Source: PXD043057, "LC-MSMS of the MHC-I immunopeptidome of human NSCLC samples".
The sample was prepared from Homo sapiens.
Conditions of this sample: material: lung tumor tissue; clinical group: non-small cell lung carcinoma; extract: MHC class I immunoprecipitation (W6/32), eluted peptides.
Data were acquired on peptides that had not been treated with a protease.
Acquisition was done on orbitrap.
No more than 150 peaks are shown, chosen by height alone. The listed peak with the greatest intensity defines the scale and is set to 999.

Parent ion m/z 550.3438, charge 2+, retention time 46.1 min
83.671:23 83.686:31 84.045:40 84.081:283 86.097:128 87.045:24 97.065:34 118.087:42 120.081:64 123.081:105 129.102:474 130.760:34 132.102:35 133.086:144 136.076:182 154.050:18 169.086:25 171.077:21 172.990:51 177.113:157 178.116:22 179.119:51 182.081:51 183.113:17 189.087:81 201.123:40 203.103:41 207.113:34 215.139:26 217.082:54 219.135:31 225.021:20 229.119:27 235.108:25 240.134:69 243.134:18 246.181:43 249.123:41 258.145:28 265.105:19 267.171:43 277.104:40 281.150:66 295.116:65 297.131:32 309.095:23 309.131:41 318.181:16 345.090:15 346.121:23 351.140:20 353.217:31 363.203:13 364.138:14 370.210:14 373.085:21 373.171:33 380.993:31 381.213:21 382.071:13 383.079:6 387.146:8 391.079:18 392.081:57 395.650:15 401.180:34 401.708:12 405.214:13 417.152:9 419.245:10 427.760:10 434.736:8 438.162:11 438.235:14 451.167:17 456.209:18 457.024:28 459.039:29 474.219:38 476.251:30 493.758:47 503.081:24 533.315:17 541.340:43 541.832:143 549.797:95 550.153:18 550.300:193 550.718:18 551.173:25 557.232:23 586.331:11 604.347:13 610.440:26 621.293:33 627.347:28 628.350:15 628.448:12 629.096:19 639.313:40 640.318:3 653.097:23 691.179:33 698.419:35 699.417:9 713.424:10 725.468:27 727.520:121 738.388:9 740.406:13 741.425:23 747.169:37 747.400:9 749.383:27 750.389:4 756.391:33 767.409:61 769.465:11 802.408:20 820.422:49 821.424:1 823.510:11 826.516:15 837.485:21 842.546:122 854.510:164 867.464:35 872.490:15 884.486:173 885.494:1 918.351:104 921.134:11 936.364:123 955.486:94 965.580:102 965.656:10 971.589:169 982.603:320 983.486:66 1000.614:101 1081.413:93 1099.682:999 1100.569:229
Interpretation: KEDVRILKV, 99%
Elemental formula: C49H90N14O14; Matched intensity: 37%; Precursor neutral mass: 1098.673 Da; Order taken from the database: R5-I6
Ion assignments: 84.045 imm E-H2O; 84.081 imm K-NH3; 86.097 imm L/I; 118.087 y1+; 240.134 b2-H2O+; 246.181 y2+; 258.145 b2+; 373.171 b3+; 419.245 b7-NH3++; 427.760 b7++; 541.340 precursor-H2O++; 541.832 precursor-NH3++; 628.448 y5+; 727.520 y6+; 741.425 b6+; 826.516 a7+; 837.485 b7-NH3+; 842.546 y7+; 854.510 b7+; 965.580 b8-NH3+; 971.589 y8+; 982.603 b8+; 1099.682 precursor+
Probable co-eluting peptide: SEKEFKAYV (2+), giving 217.082 b2+; 281.150 y2+; 474.219 b4+; 621.293 b5+; 627.347 y5+; 749.383 b6+; 756.391 y6+; 820.422 b7+; 884.486 y7+; 983.486 b8+